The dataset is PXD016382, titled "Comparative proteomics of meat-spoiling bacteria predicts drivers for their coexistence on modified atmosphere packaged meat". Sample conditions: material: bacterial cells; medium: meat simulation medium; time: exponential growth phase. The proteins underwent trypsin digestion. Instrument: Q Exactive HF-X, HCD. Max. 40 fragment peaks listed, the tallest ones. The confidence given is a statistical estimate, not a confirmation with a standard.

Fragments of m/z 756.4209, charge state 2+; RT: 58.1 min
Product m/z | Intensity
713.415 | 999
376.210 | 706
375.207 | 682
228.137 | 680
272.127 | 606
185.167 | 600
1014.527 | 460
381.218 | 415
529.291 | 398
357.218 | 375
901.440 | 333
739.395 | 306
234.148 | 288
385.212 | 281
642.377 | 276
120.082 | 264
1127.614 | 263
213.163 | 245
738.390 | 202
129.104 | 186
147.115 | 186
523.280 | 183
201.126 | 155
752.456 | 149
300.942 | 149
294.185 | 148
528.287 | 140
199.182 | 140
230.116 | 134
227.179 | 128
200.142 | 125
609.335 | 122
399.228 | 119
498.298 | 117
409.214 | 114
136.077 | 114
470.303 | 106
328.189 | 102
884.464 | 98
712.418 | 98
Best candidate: VGDIIIYESIDFK
Conf.: 90%
Lower-ranked matches: n/a
Modifications: none
Chemical formula: C71H110N14O22
Intensity explained: 34%
Bonds covered: 8 of 12
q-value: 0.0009
Assignments: 272.13 b3, 1014.53 y8, 357.22 a4, 901.44 y7, 385.21 b4, 120.08 Imm-F, 1127.61 y9, 129.10 a2, 147.12 y1, 294.19 y2, 609.34 y5, 399.23 internal-GDII, 498.30 b5, 409.21 y3, 136.08 Imm-Y, 470.30 a5